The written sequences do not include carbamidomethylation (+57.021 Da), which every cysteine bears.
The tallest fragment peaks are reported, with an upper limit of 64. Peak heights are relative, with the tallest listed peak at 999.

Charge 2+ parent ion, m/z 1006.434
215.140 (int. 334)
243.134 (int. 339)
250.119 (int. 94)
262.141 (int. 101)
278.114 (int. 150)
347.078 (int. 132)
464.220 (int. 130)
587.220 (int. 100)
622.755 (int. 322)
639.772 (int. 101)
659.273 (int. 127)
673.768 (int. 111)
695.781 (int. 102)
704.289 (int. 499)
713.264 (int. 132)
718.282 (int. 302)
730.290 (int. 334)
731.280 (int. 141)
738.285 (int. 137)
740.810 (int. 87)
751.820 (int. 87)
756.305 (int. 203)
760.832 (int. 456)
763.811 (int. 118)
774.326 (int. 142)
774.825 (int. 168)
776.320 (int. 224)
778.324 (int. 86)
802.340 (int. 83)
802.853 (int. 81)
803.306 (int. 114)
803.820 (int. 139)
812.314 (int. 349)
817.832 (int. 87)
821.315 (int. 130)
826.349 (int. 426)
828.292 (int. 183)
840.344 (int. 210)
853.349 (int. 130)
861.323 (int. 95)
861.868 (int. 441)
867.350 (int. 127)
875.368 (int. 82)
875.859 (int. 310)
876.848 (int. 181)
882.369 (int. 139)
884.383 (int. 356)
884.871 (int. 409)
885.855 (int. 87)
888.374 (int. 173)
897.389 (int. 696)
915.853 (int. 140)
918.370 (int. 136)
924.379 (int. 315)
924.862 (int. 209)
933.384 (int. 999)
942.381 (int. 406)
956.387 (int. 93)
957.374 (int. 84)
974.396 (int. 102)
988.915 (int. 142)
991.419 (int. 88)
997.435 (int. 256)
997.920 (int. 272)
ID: unassigned

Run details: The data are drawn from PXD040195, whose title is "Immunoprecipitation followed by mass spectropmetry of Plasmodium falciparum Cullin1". Origin (species): Plasmodium falciparum 3D7. The digesting enzyme was trypsin. The mass spectrometer used was Q Exactive HF, with HCD as the fragmentation method.